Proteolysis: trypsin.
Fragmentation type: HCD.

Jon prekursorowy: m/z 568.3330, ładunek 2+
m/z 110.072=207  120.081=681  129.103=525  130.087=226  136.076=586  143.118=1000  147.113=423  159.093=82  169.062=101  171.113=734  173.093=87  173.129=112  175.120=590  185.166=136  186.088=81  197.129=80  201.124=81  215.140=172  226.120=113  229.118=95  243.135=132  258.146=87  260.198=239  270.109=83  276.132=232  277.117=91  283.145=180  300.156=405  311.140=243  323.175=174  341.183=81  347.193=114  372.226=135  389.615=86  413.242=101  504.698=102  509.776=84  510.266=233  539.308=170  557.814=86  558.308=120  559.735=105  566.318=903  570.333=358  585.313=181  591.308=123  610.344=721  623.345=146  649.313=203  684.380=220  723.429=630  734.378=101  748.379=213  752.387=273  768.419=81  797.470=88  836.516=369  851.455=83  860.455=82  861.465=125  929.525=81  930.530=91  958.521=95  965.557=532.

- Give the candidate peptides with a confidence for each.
  AVELIANHLR (confidence 99%)

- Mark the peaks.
  y1: 175.120
y4: 539.308
y5: 610.344
y6: 723.429
y7: 836.516
y8: 965.557
b2: 171.113
b3: 300.156
b4: 413.242
a2: 143.118
immonium H: 110.072

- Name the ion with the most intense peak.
  Ion: a2. m/z: 143.118. Corresponds to the first 2 residues (AV), charge 1+, minus CO.